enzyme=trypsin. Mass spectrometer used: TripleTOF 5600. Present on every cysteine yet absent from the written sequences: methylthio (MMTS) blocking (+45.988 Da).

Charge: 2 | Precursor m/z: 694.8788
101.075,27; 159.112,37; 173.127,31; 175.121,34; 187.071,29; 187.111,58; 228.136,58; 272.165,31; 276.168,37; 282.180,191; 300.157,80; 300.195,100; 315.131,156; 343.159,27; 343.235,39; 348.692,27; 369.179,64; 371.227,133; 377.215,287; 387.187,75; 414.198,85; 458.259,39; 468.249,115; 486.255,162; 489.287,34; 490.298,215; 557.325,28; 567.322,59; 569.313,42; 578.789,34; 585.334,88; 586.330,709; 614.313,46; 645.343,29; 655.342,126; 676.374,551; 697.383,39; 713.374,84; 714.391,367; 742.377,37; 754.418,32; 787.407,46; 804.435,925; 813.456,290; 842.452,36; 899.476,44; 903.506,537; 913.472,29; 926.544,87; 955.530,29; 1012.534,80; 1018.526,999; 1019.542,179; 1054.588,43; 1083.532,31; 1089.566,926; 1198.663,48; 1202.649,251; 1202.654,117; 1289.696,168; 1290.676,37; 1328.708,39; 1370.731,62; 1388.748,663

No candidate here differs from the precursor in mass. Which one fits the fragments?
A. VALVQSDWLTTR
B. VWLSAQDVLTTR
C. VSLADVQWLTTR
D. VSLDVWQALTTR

C: VSLADVQWLTTR. b and y ions with a match: 10 for A, 11 for B, 20 for C and 12 for D.

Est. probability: 99%
Marked peaks: y1 (175.121); y2 (276.168); y3 (377.215); y4 (490.298); y5 (676.374); y6 (804.435); y7 (903.506); y8 (1018.526); y9 (1089.566); y10 (1202.654); y11 (1289.696); y11^2 (645.343); b2 (187.111); b3 (300.195); b4 (371.227); b5 (486.255); b6 (585.334); b7 (713.374); b8 (899.476); b9 (1012.534); y6-NH3 (787.407); b3-H2O (282.180); b5-H2O (468.249); b6-H2O (567.322); a2 (159.112); a4 (343.235); a5 (458.259); a6 (557.325); parent (1388.748); AD internal (187.071); VQ internal (228.136); SLA internal (272.165); LAD internal (300.157); DVQ internal (343.159); SLAD internal (387.187); ADVQ internal (414.198); y8 isotope (1019.542)